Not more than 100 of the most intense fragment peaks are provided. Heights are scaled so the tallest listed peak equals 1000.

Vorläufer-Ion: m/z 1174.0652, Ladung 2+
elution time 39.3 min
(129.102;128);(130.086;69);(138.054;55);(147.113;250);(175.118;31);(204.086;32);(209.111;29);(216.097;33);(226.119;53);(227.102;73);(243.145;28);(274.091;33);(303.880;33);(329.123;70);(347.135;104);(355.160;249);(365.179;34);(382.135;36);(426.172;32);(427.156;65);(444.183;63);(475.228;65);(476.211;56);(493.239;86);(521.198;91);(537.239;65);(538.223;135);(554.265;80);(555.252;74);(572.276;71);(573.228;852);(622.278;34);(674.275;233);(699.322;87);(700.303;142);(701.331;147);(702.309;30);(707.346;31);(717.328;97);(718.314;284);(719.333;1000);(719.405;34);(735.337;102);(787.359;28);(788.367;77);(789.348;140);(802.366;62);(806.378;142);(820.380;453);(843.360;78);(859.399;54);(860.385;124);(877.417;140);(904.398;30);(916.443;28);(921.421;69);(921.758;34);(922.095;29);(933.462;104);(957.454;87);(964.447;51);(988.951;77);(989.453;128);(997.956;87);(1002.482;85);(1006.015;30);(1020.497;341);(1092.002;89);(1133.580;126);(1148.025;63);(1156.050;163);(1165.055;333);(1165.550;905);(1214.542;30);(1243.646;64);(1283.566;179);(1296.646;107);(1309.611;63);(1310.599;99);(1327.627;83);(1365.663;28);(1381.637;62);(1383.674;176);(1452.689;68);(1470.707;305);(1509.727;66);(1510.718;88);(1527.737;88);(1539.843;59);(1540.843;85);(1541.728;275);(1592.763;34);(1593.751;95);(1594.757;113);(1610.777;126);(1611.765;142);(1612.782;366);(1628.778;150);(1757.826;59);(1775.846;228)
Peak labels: y(1)-H2O 129.10, y(1)-NH3 130.09, y(1) 147.11, b(2) 216.10, internal-PE 227.10, internal-NK 243.15, internal-QW(+31.99) 347.14, internal-PEQ 355.16, y(2) 365.18, b(4)-H2O 426.17, b(4)-NH3 427.16, b(4) 444.18, y(3)-H2O 475.23, y(3)-NH3 476.21, y(3) 493.24, b(5)-H2O 554.27, b(5)-NH3 555.25, b(5) 572.28, internal-PEQW(+31.99) 573.23, y(4) 622.28, b(13)-NH3^2 699.32, y(5)-H2O 701.33, y(5)-NH3 702.31, a(6) 707.35, b(6)-H2O 717.33, b(6)-NH3 718.31, y(5) 719.33, b(6) 735.34, b(7)-H2O 788.37, b(7)-NH3 789.35, y(6)-H2O 802.37, b(7) 806.38, y(6) 820.38, b(8)-H2O 859.40, b(8)-NH3 860.39, b(8) 877.42, y(7)-NH3 916.44, y(7) 933.46, b(9) 964.45, y(8)-H2O 1002.48, y(8) 1020.50, b(19)-H2O^2 1092.00, y(9) 1133.58, prec-H2O^2 1165.06, prec-NH3^2 1165.55, b(11) 1214.54, y(10) 1296.65, b(12)-H2O 1309.61, b(12)-NH3 1310.60, b(12) 1327.63, y(11)-H2O 1365.66, y(11) 1383.67, y(12)-H2O 1452.69, y(12) 1470.71, b(14)-H2O 1509.73, b(14)-NH3 1510.72, b(14) 1527.74, y(13) 1541.73, y(14)-H2O 1594.76, b(15)-H2O 1610.78, b(15)-NH3 1611.77, y(14) 1612.78, b(15) 1628.78, y(15)-H2O 1757.83, y(15) 1775.85
Possible peptides:
- QSNNKYAASSYLSLTPEQW(+31.99)K [probable]
PTMs: dioxidation on W19; Matched intensity: 80%; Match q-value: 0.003; Stretches of unproven order: Q1-S2

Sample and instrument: Sample organism: Homo sapiens. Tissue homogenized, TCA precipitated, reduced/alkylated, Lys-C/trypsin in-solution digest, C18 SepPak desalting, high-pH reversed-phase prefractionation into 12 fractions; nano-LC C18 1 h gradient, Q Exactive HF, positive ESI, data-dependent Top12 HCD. Conditions of this sample: material: right atrium biopsy; clinical group: mitral valve regurgitation; fraction: 11. Peptides were produced with trypsin as the protease. MS2 fragmentation method: HCD.